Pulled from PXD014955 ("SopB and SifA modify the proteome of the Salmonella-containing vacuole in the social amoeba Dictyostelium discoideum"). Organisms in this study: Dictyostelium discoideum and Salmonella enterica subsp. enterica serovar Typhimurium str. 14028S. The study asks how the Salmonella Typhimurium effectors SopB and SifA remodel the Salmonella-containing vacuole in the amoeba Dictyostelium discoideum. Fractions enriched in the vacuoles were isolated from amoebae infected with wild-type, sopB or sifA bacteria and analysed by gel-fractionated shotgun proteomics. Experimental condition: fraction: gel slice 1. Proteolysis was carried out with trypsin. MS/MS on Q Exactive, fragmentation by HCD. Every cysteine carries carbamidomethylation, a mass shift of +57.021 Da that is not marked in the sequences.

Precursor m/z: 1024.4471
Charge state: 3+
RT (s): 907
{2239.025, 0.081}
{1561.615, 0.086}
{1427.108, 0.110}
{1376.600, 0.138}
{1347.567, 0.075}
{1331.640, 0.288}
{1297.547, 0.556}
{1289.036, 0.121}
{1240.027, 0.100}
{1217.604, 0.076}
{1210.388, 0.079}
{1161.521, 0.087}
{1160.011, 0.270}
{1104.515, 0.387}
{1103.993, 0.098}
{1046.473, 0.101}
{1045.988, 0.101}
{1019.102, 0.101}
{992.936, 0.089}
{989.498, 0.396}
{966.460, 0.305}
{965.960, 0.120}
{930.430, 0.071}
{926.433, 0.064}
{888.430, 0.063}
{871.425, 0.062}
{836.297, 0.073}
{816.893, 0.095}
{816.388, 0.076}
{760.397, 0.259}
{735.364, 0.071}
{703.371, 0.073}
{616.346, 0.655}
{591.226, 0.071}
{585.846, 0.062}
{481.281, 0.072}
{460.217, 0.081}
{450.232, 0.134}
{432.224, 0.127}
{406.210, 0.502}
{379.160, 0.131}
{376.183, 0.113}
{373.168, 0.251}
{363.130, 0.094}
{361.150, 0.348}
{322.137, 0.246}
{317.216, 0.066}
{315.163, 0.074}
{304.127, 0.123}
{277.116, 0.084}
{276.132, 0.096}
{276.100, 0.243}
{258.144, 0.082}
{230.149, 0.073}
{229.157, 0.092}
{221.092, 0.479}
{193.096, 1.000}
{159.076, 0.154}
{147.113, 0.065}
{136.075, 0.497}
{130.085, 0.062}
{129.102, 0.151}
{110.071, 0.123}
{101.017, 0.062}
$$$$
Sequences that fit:
#1 GYTGVDCNNCALDYHNIDTQGSPICVK (99%)
Calculated mass: 3070.3219 Da; Precursor error: -0.8 ppm; Share of listed intensity explained: 73%; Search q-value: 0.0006; Protein match: EGF-like domain-containing protein (DDB_G0270488, Q55E77); Position in protein: 3274-3300
Ions assigned: Imm-H (110.071), y1-H2O+ (129.102), y1-NH3+ (130.085), Imm-Y (136.075), y1+ (147.113), int. TG (159.076), a2+ (193.096), b2+ (221.092), y2-NH3+ (229.157), int. TGV (258.144), b3-H2O+ (304.127), b3+ (322.137), b4-H2O+ (361.150), int. TGVD (373.168), b4+ (379.160), y3+ (406.210), b5-H2O+ (460.217), y5+ (616.346), y6+ (703.371), y7+ (760.397), y14++ (816.388), y14++ M+1 (816.893), y8-NH3+ (871.425), y16++ (930.430), y17++ (965.960), y9+ (989.498), y18++ (1045.988), y10+ (1104.515), y20++ (1160.011), y11+ (1217.604), y21++ (1240.027), y22-NH3++ (1289.036), y22++ (1297.547), y12+ (1331.640)